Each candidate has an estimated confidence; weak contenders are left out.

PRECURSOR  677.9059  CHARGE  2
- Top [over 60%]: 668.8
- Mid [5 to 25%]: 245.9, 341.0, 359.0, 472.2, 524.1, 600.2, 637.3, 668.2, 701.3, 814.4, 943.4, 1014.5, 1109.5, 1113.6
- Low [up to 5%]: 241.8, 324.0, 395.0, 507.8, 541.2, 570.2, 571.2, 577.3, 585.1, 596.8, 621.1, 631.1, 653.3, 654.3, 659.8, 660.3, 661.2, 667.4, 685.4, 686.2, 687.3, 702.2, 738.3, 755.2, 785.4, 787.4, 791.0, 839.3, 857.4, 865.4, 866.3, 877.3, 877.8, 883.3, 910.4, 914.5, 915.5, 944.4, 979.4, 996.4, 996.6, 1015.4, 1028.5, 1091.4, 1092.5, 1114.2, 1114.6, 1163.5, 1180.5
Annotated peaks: y2 (245.9), b3-NH3 (324.0), y3 (359.0), b4-NH3 (395.0), y4 (472.2), b5-NH3 (524.1), b5 (541.2), y5 (600.2), b6-NH3 (637.3), b6 (654.3), precursor-H2O++ (668.8), y6 (701.3), y6 iso1 (702.2), b7-NH3 (738.3), b7 (755.2), y7 (814.4), b8-H2O (865.4), b8-NH3 (866.3), b8 (883.3), y8 (943.4), y8 iso1 (944.4), b9-NH3 (979.4), y9 (1014.5), y9 iso1 (1015.4), b10-NH3 (1092.5), b10 (1109.5), y10 (1113.6), b11-NH3 (1163.5), b11 (1180.5)
Sequence: QLVAEITQILAR
P(correct): 0.99
Modifications: none
Monoisotopic mass: 1353.7980 Da
Explained intensity: 74%
Neutral mass: 1353.797 Da
Residues whose order the peaks leave open: Q1-L2

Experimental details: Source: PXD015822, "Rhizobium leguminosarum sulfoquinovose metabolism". The sample under study is from Rhizobium cf. leguminosarum. Digestion enzyme: trypsin. The mass spectrometer used was LTQ Orbitrap Elite, with CID as the fragmentation method. Fragment tolerance: 0.5 m/z.